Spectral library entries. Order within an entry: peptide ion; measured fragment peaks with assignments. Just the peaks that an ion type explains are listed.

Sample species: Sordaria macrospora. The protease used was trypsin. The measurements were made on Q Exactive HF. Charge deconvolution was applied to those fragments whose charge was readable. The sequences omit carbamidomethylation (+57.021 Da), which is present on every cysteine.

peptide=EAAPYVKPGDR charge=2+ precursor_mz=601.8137
    84.0817 (38.53%) imm K-NH3
    173.0922 (26.79%) a2
    175.1198 (49.01%) y1
    201.0880 (100.00%) b2
    444.2192 (83.73%) y4
    572.3146 (26.41%) y5
    671.3840 (35.59%) y6
    834.4458 (31.49%) y7
    931.5007 (34.27%) y8
Certainty: confident